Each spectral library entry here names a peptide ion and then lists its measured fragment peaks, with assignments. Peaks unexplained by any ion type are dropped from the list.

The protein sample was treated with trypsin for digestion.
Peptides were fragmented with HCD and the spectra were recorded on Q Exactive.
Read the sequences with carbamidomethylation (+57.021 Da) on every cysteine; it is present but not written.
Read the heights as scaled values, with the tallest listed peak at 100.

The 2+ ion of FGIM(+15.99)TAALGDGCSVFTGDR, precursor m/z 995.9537
171.113 : 4 (int(GI))
175.119 : 32 (y1)
205.097 : 8 (b2)
231.080 : 12 (int(M(+15.99)T-H2O))
244.129 : 5 (int(TAA))
249.090 : 19 (int(M(+15.99)T))
261.127 : 6 (int(IM(+15.99)))
302.117 : 6 (int(M(+15.99)TA-H2O))
318.149 : 11 (int(GIM(+15.99)))
318.181 : 23 (b3)
320.127 : 9 (int(M(+15.99)TA))
347.168 : 17 (y3)
391.164 : 8 (int(M(+15.99)TAA))
401.220 : 4 (b4-CH4SO)
448.215 : 15 (y4)
465.217 : 15 (b4)
548.254 : 8 (b5-H2O)
595.285 : 22 (y5)
619.291 : 10 (b6-H2O)
644.339 : 5 (b7-CH4SO)
690.328 : 7 (b7-H2O)
694.356 : 5 (y6)
708.339 : 5 (b7)
781.384 : 10 (y7)
941.416 : 4 (y8)
998.436 : 49 (y9)
1113.465 : 17 (y10)
1152.479 : 4 (y11-H2O)
1170.485 : 100 (y11)
1283.569 : 54 (y12)
1354.606 : 59 (y13)
1425.643 : 31 (y14)
1526.691 : 29 (y15)
1609.726 : 5 (y16-CH4SO)
Estimated probability: 0.99